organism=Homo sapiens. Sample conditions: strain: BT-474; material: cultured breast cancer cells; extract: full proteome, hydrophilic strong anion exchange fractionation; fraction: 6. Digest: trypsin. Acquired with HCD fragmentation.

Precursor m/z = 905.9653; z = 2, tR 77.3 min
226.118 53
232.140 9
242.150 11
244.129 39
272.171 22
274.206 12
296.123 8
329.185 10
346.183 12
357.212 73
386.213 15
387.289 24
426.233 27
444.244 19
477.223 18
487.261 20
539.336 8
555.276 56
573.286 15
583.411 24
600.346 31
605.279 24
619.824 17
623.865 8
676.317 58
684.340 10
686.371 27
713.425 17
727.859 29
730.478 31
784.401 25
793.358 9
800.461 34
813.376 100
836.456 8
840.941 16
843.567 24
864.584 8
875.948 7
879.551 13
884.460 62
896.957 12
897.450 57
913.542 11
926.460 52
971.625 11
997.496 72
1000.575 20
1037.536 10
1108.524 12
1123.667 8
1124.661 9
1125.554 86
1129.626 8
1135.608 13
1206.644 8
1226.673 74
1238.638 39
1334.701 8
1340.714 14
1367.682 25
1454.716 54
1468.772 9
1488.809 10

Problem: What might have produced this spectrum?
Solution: [Carbamyl]-SLLSEIQALHAQMNGR (0.99)

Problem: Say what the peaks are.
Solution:
813.376 y7
1125.554 y10
357.212 b3
997.496 y9
676.317 y6
897.450 prec-NH3++
555.276 b5-H2O
1454.716 y13
226.118 b2-H2O
926.460 y8
244.129 b2
1238.638 y11
727.859 y13++
686.371 b6
426.233 b4-H2O
784.401 y14++
1367.682 y12
605.279 y5
444.244 b4
477.223 y4
619.824 y11++
840.941 y15++
573.286 b5
1135.608 b10
346.183 y3
1108.524 y10-NH3
896.957 prec-H2O++
242.150 internal-IQ
684.340 y12++
232.140 y2
1334.701 b12
1206.644 b11